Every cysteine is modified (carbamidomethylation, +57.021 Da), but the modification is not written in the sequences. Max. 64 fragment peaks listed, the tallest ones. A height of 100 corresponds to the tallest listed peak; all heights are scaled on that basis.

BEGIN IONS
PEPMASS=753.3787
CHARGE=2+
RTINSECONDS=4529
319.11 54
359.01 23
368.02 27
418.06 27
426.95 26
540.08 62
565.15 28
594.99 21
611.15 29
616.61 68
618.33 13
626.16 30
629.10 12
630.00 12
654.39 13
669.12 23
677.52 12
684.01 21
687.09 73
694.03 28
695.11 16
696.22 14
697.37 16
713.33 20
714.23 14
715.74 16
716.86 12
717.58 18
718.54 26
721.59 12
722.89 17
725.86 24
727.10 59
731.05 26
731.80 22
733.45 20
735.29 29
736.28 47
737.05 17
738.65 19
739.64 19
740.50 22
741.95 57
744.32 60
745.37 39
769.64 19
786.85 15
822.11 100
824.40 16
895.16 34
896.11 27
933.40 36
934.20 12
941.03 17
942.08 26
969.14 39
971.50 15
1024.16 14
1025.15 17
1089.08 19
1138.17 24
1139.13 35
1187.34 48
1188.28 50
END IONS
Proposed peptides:
#1 [Formyl]-LLLNESNEFVGDK, probability 85%
Modified residues: formylation on the N-terminus
Formula: C66H104N16O24
Explained intensity: 23%
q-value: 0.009
Neutral mass: 1504.743 Da
Residues the ladder does not order: L1-L2, S6-N7, G11-K13
Fragment annotation:
y3+ +GDK	319.11
y4+ +V	418.06
y5+ +F	565.15
y6+ +E	694.03
y8+ +SN	895.16
y9+ +E	1024.16
y10+ +N	1138.17
y11++ +L	626.16
b3+ +[Formyl]-LLL	368.02
b5+ +NE	611.15
b10+	1187.34
precursor-H2O++	744.32
y6+ M+1	695.11

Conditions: The peptides result from digestion with trypsin. Spectra were acquired by CID fragmentation. Fragment m/z values are accurate only to about 0.5.